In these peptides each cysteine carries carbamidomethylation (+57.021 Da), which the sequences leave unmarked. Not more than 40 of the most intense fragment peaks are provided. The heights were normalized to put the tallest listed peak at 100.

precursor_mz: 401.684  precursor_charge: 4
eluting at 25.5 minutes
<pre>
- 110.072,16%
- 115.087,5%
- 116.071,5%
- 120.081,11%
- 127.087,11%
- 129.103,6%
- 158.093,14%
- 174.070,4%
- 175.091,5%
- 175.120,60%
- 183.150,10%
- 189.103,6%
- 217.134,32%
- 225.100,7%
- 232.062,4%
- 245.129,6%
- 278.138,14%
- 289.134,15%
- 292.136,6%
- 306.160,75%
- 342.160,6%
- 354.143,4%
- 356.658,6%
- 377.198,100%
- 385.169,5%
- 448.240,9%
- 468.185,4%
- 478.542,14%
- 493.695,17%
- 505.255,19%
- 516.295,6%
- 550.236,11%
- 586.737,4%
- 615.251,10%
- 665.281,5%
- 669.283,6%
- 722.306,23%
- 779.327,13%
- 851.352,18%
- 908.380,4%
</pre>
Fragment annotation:
y1 175.12
y2 306.16
y3 377.20
y3++ 189.10
y4 448.24
y5 505.26
y6 665.28
y7 722.31
y8 779.33
y9 908.38
b10++ 550.24
y1-NH3 158.09
y2-NH3 289.13
y12-NH3++ 615.25
a2 183.15
PF-CO internal 217.13
SH internal 225.10
PF internal 245.13
SHE internal 354.14
NSHE internal 468.19
H immonium 110.07
F immonium 120.08
Best hit: IPFNSHEGGCGAAMR [confident, 99%]
Modifications: only the fixed ones | Calculated monoisotopic mass: 1602.7031 Da | Explained intensity: 76% | Protein: ADP-ribosylhydrolase ARH1 (ADPRH, P54922) | Position in protein: 120-134 | Observed mass: 1602.707 Da

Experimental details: The analysed material came from Homo sapiens. The enzyme used for digestion was trypsin. The peptide ions were fragmented by HCD.